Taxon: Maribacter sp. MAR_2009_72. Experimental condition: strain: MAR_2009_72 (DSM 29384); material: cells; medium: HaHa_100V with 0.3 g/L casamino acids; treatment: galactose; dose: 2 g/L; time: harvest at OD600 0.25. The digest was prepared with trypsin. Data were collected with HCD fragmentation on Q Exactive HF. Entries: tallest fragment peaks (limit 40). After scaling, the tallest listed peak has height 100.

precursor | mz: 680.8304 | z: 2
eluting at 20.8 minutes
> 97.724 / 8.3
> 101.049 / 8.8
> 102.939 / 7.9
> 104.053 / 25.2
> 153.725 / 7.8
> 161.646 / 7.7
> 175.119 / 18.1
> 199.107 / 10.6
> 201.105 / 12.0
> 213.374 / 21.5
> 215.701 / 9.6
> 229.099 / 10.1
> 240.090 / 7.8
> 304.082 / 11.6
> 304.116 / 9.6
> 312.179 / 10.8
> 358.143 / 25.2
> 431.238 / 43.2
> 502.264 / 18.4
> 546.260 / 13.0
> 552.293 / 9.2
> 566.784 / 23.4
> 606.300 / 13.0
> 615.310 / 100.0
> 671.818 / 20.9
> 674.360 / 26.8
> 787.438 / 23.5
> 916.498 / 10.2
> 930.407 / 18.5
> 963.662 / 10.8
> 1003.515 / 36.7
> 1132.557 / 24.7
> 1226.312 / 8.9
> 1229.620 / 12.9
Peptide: MPESELKDQGAR
Match confidence: 99%
Modified residues: none
Elemental formula: C55H93N17O21S
Matched intensity: 76%
Bond coverage: 9 of 11
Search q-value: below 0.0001
Neutral mass: 1359.646 Da
Residues the ladder does not order: Q9-A11
Interpreted peaks:
> 97.724 / 8.3 unassigned
> 101.049 / 8.8 unassigned
> 102.939 / 7.9 unassigned
> 104.053 / 25.2 imm(M)
> 153.725 / 7.8 unassigned
> 161.646 / 7.7 unassigned
> 175.119 / 18.1 y1
> 199.107 / 10.6 unassigned
> 201.105 / 12.0 a2
> 213.374 / 21.5 unassigned
> 215.701 / 9.6 unassigned
> 229.099 / 10.1 b2
> 240.090 / 7.8 unassigned
> 304.082 / 11.6 unassigned
> 304.116 / 9.6 unassigned
> 312.179 / 10.8 unassigned
> 358.143 / 25.2 b3
> 431.238 / 43.2 y4
> 502.264 / 18.4 y9^2
> 546.260 / 13.0 y5
> 552.293 / 9.2 unassigned
> 566.784 / 23.4 y10^2
> 606.300 / 13.0 y11-H2O^2
> 615.310 / 100.0 y11^2
> 671.818 / 20.9 precursor-H2O^2
> 674.360 / 26.8 y6
> 787.438 / 23.5 y7
> 916.498 / 10.2 y8
> 930.407 / 18.5 b8
> 963.662 / 10.8 unassigned
> 1003.515 / 36.7 y9
> 1132.557 / 24.7 y10
> 1226.312 / 8.9 unassigned
> 1229.620 / 12.9 y11